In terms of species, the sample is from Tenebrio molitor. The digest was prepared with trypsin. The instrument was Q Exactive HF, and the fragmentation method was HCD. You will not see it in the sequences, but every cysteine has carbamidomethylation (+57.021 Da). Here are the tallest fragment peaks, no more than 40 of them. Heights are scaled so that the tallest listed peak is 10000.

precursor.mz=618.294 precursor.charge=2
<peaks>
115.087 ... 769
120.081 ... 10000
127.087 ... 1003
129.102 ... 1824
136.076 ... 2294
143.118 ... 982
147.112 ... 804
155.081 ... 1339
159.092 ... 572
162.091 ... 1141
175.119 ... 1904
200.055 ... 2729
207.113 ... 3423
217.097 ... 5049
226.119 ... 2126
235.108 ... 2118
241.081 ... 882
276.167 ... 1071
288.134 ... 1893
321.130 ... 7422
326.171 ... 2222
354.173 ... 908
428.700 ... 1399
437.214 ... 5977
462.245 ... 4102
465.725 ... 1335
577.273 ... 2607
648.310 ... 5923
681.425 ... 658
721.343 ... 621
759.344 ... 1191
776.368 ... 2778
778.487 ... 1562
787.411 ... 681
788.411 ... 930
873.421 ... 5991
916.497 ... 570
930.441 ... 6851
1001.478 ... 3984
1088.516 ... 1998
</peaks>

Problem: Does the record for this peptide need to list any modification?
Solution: No, none.

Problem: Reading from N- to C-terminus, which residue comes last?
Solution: R (arginine).

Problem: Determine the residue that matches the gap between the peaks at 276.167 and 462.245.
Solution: The gap comes to 186.078. The residue that fits is tryptophan (W), residue mass 186.079.

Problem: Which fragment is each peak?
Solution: 175.119 [y1 +R] | 276.167 [y2 +T] | 462.245 [y3 +W] | 577.273 [y4 +D] | 648.310 [y5 +A] | 776.368 [y6 +Q] | 873.421 [y7 +P] | 437.214 [y7²⁺] | 930.441 [y8 +G] | 465.725 [y8²⁺] | 1001.478 [y9 +A] | 1088.516 [y10 +S] | 235.108 [b2 +FS] | 759.344 [y6-NH3] | 428.700 [y7-NH3²⁺] | 217.097 [b2-H2O] | 288.134 [b3-H2O] | 207.113 [a2] | 127.087 [int(GP-CO)] | 155.081 [int(GP)] | 226.119 [int(PQ)] | 120.081 [immonium F] | 159.092 [immonium W]

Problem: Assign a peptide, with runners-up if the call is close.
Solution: FSAGPQADWTR, probability 99%

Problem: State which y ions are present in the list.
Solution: y1, y2, y3, y4, y5, y6, y7, y8, y9 and y10.